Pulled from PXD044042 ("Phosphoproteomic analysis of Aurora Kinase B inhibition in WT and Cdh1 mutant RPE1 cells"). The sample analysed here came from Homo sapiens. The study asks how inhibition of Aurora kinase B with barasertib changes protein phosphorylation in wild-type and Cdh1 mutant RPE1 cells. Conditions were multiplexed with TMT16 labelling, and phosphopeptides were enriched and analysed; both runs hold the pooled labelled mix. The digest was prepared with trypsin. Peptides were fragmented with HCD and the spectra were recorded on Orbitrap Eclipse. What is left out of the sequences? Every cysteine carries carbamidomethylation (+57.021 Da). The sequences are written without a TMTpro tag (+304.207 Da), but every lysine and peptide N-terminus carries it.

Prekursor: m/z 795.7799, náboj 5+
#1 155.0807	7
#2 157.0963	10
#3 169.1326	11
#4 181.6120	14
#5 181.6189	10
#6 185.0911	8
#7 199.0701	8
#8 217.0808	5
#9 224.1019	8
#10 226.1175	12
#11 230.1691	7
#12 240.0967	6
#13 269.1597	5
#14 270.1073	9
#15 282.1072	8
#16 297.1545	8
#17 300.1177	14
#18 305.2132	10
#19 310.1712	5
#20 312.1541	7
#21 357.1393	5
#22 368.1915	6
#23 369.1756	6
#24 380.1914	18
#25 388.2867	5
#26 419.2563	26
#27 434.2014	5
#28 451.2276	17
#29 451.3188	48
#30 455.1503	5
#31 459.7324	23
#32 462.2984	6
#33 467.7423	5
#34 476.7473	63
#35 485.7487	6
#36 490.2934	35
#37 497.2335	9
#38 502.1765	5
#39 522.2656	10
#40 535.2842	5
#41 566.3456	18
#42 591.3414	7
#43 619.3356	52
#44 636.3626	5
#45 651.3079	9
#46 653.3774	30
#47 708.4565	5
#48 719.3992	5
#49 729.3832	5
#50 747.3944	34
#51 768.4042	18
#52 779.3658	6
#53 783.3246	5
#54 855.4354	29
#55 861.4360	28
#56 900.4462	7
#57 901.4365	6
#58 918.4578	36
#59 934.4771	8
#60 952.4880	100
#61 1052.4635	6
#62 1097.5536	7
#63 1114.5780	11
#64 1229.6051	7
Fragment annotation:
| m/z | ion |
|---|---|
| 451.3188 | y1 |
| 566.3456 | y2 |
| 653.3774 | y3 |
| 768.4042 | y4 |
| 855.4354 | y5 |
| 952.4880 | y6 |
| 476.7473 | y6 2+ |
| 419.2563 | b1 |
| 490.2934 | b2 |
| 619.3356 | b3 |
| 747.3944 | b4 |
| 861.4360 | b5 |
| 918.4578 | b6 |
| 1114.5780 | b8 |
| 1229.6051 | b9 |
| 934.4771 | y6-H2O |
| 467.7423 | y6-H2O 2+ |
| 729.3832 | b4-H2O |
| 900.4462 | b6-H2O |
| 901.4365 | b6-NH3 |
| 1097.5536 | b8-NH3 |
| 462.2984 | a2 |
| 591.3414 | a3 |
| 719.3992 | a4 |
| 155.0807 | GP internal |
| 157.0963 | PS-CO internal |
| 185.0911 | PS internal |
| 199.0701 | TD-H2O internal |
| 217.0808 | TD internal |
| 226.1175 | PQ internal |
| 282.1072 | PSD-H2O internal |
| 297.1545 | PQA internal |
| 300.1177 | PSD internal |
| 312.1541 | PVD internal |
| 368.1915 | NGPV internal |
| 369.1756 | GPVD internal |
| 380.1914 | PGPQ internal |
| 451.2276 | PGPQA internal |
| 497.2335 | PVDGQ internal |
| 502.1765 | PSDSD internal |
| 522.2656 | PGPQAA internal |
| 305.2132 | cleaved tag |
Shortlist:
* NAEQNGPVDGQGDNPGPQAAEQGTDTAVPSDSDK: probable, 90%
Mods: only the fixed ones | Elemental formula: C150[13C]14H258N44[15N]4O66 | Theoretical neutral mass: 3973.8659 Da | Explained intensity: 82% | Bonds covered: 14 of 33 | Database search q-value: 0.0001 | Source protein: Heat shock 70 kDa protein 4 (HSPA4, P34932) | Observed mass: 3973.863 Da | Order not fixed by the main ion series: P7-V8, G10-V28